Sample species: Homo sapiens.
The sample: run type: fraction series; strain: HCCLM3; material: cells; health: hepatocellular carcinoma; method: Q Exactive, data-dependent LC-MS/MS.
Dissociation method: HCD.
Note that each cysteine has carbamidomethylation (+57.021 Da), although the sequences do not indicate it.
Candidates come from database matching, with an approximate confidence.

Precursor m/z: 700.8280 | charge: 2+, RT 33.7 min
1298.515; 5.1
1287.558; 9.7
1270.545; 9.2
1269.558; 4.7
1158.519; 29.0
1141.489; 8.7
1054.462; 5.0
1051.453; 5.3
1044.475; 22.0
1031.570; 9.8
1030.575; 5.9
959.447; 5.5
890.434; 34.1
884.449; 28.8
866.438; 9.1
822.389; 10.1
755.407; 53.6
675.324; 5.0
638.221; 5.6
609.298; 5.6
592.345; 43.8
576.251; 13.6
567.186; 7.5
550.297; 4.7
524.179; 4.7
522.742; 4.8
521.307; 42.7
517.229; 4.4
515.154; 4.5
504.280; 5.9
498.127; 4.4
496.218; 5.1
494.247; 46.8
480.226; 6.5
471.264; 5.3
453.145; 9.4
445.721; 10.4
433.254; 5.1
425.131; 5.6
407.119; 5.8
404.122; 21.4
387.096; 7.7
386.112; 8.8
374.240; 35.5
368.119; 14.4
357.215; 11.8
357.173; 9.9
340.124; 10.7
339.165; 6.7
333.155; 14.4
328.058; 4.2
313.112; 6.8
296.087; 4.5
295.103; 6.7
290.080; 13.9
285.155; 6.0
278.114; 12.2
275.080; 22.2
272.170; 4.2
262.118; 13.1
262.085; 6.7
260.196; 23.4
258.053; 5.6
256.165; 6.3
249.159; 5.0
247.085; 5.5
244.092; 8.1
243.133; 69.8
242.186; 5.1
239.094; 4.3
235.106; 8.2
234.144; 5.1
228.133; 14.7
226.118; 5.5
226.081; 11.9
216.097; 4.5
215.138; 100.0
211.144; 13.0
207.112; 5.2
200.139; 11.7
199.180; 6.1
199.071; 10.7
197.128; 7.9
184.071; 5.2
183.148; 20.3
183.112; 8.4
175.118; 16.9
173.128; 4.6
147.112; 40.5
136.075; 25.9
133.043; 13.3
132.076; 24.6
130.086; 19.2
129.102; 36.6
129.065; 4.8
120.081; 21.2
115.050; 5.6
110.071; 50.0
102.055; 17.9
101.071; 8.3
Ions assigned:
147.112: y1
260.196: y2
374.240: y3
521.307: y4
592.345: y5
755.407: y6
884.449: y7
1044.475: y8
522.742: y8²⁺
1158.519: y9
1287.558: y10
243.133: b2
357.173: b3
129.102: y1-H2O
130.086: y1-NH3
242.186: y2-H2O
357.215: y3-NH3
504.280: y4-NH3
866.438: y7-H2O
1141.489: y9-NH3
1269.558: y10-H2O
1270.545: y10-NH3
339.165: b3-H2O
215.138: a2
200.139: int. NL-CO
207.112: int. YA-CO
216.097: int. EN-CO
226.081: int. EN-H2O
228.133: int. NL
235.106: int. YA
244.092: int. EN
247.085: int. NC-CO
262.085: int. CE-CO
262.118: int. FN
275.080: int. NC
290.080: int. CE
333.155: int. AFN
386.112: int. ENC-H2O
404.122: int. ENC
453.145: int. CEY
496.218: int. YAFN
524.179: int. CEYA
567.186: int. NCEY
102.055: imm. E
120.081: imm. F
133.043: imm. C(cam)
136.075: imm. Y
First choice: IENCEYAFNLK
Estimated probability: 99%
Molecular formula: C62H93N15O20S | Cleavages seen: 10 of 10 | From protein: Mothers against decapentaplegic homolog 2 (SMAD2, Q15796) | Protein positions: 146-156 | Species: Homo sapiens